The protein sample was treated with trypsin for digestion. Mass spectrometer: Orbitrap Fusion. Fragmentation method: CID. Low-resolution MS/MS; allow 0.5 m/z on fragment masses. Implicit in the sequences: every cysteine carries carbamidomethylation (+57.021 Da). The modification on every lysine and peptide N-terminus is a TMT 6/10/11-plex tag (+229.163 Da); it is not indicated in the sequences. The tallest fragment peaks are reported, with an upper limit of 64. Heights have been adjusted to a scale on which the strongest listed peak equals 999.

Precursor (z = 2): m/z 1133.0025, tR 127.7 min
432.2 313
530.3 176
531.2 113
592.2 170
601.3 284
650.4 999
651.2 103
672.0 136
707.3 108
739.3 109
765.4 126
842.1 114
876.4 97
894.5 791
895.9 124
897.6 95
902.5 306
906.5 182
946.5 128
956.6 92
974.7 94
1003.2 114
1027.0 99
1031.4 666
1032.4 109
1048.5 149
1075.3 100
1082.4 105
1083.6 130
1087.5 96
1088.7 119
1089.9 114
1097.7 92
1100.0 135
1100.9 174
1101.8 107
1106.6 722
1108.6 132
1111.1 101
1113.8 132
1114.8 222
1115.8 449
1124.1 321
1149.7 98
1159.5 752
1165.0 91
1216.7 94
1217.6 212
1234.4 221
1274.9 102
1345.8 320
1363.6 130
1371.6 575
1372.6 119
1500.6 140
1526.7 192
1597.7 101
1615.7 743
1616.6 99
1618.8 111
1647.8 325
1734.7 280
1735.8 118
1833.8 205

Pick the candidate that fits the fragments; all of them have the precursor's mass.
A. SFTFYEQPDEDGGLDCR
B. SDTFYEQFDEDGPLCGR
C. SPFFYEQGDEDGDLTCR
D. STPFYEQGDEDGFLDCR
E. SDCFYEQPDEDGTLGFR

Answer: E
Totals of matched b and y ions: 1 for A, 4 for B, 1 for C, 3 for D and 18 for E.

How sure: secure
Labelled peaks: 432.2: b2+; 592.2: b3+; 650.4: y6+; 651.2: y6+ isotope; 739.3: b4+; 765.4: y7+; 876.4: y8-H2O+; 894.5: y8+; 902.5: b5+; 1031.4: b6+; 1032.4: b6+ isotope; 1106.6: y10+; 1124.1: prec-H2O++; 1159.5: b7+; 1217.6: y11-NH3+; 1234.4: y11+; 1363.6: y12+; 1371.6: b9+; 1372.6: b9+ isotope; 1500.6: b10+; 1526.7: y13+; 1597.7: b11-H2O+; 1615.7: b11+; 1616.6: b11+ isotope; 1833.8: y15+